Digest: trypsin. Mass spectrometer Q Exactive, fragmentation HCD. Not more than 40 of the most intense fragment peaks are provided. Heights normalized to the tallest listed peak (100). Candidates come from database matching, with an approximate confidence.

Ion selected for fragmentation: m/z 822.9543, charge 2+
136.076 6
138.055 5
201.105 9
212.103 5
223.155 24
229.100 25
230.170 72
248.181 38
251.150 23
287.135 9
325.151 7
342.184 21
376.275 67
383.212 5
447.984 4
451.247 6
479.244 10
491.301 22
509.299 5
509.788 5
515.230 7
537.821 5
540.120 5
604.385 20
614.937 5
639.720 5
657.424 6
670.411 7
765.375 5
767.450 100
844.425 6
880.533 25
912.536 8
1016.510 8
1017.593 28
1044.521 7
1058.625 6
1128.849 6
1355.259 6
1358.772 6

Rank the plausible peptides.
TGQPMIHIYLDK(tmt)
Match probability: 99%

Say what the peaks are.
136.08 immonium Y; 201.11 int. PM-CO; 223.16 int. IH-CO; 229.10 int. PM; 230.17 cleaved tag; 251.15 int. IH; 287.14 b3; 342.18 int. PMI; 376.28 y1; 479.24 int. PMIH; 491.30 y2; 509.30 y6(2+); 515.23 b5; 604.39 y3; 765.38 b7; 767.45 y4; 880.53 y5; 1017.59 y6; 1358.77 y9

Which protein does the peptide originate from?
RNA-binding protein EWS (EWSR1, Q01844), residues 393 to 404.

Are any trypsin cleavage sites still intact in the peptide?
None were missed.